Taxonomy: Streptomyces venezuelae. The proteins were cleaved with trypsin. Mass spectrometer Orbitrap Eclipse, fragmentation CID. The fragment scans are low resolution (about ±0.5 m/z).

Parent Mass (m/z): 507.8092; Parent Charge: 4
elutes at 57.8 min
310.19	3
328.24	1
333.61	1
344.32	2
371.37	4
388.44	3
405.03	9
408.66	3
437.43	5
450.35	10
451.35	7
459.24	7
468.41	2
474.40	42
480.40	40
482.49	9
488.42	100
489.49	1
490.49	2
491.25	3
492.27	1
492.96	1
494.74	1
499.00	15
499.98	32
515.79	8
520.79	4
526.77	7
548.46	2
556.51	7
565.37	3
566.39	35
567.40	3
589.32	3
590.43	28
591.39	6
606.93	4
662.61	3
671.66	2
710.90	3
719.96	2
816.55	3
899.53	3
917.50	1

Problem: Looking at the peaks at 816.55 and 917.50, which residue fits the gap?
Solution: The residue matching the gap of 100.95 is threonine (T), residue mass 101.05.

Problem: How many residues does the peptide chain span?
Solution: 10 residues in total.

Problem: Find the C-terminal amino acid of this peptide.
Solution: Lysine, i.e. K.

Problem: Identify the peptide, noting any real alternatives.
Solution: (+304.21)-GEVPETLK(+304.21)DK(+304.21)
P(correct): 0.99

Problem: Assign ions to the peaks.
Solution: 405.03: y_5^3, 450.35: b_6-H2O^2, 459.24: b_6^2, 480.40: y_7^3, 491.25: b_2, 492.27: b_2 13C, 499.98: y_3^2, 515.79: b_7^2, 548.46: y_2-H2O, 566.39: y_2, 567.40: y_2 13C, 590.43: b_3, 591.39: b_3 13C, 606.93: y_5^2, 671.66: y_6^2, 816.55: b_5, 899.53: b_6-H2O, 917.50: b_6

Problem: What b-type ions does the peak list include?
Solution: b2, b3, b5, b6 and b7.

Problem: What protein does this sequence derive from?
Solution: NDP-hexose 4-ketoreductase (DEJ49_20595, A0A5P2CJW6), residues 232 to 241 (other genes whose proteins hold it: 4).

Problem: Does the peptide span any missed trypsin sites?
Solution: 1: after K8.